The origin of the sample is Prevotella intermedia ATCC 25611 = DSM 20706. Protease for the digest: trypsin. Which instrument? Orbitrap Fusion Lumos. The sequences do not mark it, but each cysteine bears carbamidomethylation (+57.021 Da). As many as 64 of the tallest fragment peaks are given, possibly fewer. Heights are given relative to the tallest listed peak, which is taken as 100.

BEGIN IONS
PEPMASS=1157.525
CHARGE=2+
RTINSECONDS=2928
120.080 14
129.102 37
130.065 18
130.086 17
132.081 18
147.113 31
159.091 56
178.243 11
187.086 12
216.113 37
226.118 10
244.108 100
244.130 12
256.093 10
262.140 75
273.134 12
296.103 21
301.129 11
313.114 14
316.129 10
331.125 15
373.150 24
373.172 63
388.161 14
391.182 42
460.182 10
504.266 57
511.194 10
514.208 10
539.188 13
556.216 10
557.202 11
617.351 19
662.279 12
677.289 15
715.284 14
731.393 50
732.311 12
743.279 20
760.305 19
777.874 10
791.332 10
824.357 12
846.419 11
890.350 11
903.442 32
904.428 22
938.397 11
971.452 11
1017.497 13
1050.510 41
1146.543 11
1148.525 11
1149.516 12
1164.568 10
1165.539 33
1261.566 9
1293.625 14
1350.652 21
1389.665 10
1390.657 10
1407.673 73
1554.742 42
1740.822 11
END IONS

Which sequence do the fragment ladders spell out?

The precursor ion (m/z 1157.525, charge 2+) has a neutral mass of 2313.035 Da.

Series: y; read from: C-terminus; start: water plus a proton (19.018):
y1 147.113: +128.095 = K
y2 262.140: +115.027 = D
y3 391.182: +129.042 = E
y4 504.266: +113.084 = L/I
y5 617.351: +113.085 = L/I
y6 731.393: +114.042 = N
y7 846.419: +115.026 = D
y8 903.442: +57.023 = G
y9 1050.510: +147.068 = F
y10 1165.539: +115.029 = D
y11 1293.625: +128.086 = K
y12 1350.652: +57.027 = G
y13 1407.673: +57.021 = G
y14 1554.742: +147.069 = F
y15 1740.822: +186.080 = W
The whole peptide (MH+) lies 573.22 above the last y ion, matching a stretch of undetermined residues

b series, reading in from the N-terminus, initial value a proton (1.007):
b2 244.108: +243.101 = a gap (could be D + Q, or E + N, or G + W, in either order)
b3 373.150: +129.042 = E
b4 460.182: +87.032 = S
b6 760.305: +300.123 = a gap (could be H + Y, or N + W, in either order)
b? 1149.516: +389.211 = a stretch of undetermined residues

The complement of y 1740.822 lies 114.05 from b 460.182: N

That gives [243.101 Da]ESNWFGGKDFGDNLLEDK; these steps do not settle the rest. L = Leu or Ile.

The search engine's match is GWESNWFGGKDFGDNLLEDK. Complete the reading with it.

243.101 Da is GW, whose residues add up to 243.101.
The whole peptide comes to 2313.034 Da, against 2313.035 measured.

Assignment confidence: near certain
Peaks accounted for: [(147.113, "y1+"), (262.140, "y2+"), (391.182, "y3+"), (504.266, "y4+"), (617.351, "y5+"), (731.393, "y6+"), (846.419, "y7+"), (903.442, "y8+"), (1050.510, "y9+"), (1165.539, "y10+"), (1293.625, "y11+"), (1350.652, "y12+"), (1407.673, "y13+"), (1554.742, "y14+"), (777.874, "y14++"), (1740.822, "y15+"), (971.452, "y17++"), (244.108, "b2+"), (373.150, "b3+"), (460.182, "b4+"), (760.305, "b6+"), (1149.516, "b10+"), (129.102, "y1-H2O+"), (130.086, "y1-NH3+"), (244.130, "y2-H2O+"), (373.172, "y3-H2O+"), (1389.665, "y13-H2O+"), (1390.657, "y13-NH3+"), (556.216, "b5-H2O+"), (557.202, "b5-NH3+"), (743.279, "b6-NH3+"), (890.350, "b7-NH3+"), (216.113, "a2+"), (732.311, "a6+"), (1148.525, "precursor-H2O++"), (273.134, "int. NW-CO"), (301.129, "int. NW"), (313.114, "int. ESN-H2O"), (316.129, "int. WE"), (331.125, "int. ESN"), (388.161, "int. SNW"), (120.080, "immonium F"), (159.091, "immonium W")]